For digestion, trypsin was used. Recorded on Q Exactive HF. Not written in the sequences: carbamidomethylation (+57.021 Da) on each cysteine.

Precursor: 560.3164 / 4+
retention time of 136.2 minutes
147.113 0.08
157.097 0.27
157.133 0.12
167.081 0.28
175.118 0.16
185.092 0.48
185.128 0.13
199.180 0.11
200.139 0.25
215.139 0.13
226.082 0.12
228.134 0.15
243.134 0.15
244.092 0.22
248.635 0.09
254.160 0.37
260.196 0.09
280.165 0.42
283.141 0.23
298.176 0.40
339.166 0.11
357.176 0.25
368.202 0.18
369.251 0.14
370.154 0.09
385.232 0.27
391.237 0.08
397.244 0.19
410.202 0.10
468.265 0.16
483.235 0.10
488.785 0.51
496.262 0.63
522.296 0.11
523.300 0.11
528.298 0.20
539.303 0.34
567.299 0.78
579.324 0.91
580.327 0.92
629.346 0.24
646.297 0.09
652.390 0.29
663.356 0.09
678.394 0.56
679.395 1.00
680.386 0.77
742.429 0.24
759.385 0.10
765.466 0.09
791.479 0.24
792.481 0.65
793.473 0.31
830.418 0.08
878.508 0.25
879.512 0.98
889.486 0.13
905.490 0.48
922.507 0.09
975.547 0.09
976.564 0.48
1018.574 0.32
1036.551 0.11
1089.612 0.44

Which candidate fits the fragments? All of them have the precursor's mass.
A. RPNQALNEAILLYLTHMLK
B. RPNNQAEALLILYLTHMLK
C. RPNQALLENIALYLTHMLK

Final answer: C, RPNQALLENIALYLTHMLK.

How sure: very strong
Ions assigned: 147.113 -> y1 | 248.635 -> b4(2+) | 254.160 -> b2 | 260.196 -> y2 | 339.166 -> internal LEN-H2O | 357.176 -> internal LEN | 368.202 -> b3 | 370.154 -> internal THM | 391.237 -> y3 | 468.265 -> a4 | 483.235 -> internal LTHM | 496.262 -> b4 | 528.298 -> y4 | 539.303 -> a5 | 567.299 -> b5 | 629.346 -> y5 | 652.390 -> a6 | 663.356 -> b6-NH3 | 680.386 -> b6 | 742.429 -> y6 | 793.473 -> b7 | 905.490 -> y7 | 922.507 -> b8 | 1018.574 -> y8 | 1036.551 -> b9 | 1089.612 -> y9